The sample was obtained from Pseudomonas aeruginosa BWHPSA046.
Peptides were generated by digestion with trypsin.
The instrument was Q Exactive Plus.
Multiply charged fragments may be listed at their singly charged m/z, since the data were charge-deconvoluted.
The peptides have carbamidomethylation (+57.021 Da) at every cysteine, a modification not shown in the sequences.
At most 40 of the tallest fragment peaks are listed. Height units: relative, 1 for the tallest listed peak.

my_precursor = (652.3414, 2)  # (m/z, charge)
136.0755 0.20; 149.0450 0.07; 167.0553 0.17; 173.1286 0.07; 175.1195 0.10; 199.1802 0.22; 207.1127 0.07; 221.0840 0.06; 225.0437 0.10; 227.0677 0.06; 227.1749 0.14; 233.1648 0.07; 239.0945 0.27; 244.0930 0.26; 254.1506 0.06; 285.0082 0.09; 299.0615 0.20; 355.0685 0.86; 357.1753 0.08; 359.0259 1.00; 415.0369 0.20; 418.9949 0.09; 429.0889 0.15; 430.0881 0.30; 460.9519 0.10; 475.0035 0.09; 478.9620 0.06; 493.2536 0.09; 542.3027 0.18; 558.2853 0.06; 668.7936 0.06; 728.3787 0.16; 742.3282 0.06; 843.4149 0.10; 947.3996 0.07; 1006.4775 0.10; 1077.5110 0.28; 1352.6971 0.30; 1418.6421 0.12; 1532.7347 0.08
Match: LLAYDWPGNVR (prob. 99%)
Modifications: none; Formula: C61H90N16O16; Precursor error: -2.9 ppm; Matched intensity: 23%; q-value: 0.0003; Protein: C4-dicarboxylate transport transcriptional regulatory protein DctD (dctD, Q9HU19); Protein's organism: Pseudomonas aeruginosa; Observed mass: 1302.668 Da; Order not fixed by the main ion series: P7-V10
Peak labels: 136.0755: Imm-Y, 175.1195: y1, 199.1802: a2, 227.1749: b2, 542.3027: y5, 558.2853: b5-H2O, 728.3787: y6, 843.4149: y7, 1006.4775: y8, 1077.5110: y9